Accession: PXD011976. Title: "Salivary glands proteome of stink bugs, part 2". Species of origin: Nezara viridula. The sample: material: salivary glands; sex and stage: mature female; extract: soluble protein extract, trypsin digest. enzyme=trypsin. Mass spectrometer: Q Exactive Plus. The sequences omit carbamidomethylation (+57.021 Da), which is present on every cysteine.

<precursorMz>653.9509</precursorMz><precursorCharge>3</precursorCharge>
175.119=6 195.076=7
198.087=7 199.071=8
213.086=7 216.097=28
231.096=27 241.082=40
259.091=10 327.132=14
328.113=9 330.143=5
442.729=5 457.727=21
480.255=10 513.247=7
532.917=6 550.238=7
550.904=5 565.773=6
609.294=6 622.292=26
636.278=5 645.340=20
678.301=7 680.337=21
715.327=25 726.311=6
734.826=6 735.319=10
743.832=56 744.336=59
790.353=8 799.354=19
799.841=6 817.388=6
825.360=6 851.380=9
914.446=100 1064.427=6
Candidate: EESQGGENSQPHAEASFR
Match confidence: almost certain, 99%
Also possible: -
Modifications: none
Molecular formula: C79H118N26O33
Theoretical neutral mass: 1958.8355 Da
Precursor mass error: -2.3 ppm
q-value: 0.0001
Ion assignments:
ion	m/z
y1	175.119
int(SQ-H2O)	198.087
int(SQ)	216.097
a2	231.096
b2-H2O	241.082
b2	259.091
b3-H2O	328.113
int(NSQ)	330.143
y8 2+	457.727
y4	480.255
y9-NH3 2+	513.247
y5	609.294
y11 2+	622.292
y12-NH3 2+	678.301
y6	680.337
y13 2+	715.327
y14-H2O 2+	734.826
y14-NH3 2+	735.319
y14 2+	743.832
y14 2+ M+1	744.336
y15-NH3 2+	799.354
y7	817.388
y16 2+	851.380
y8	914.446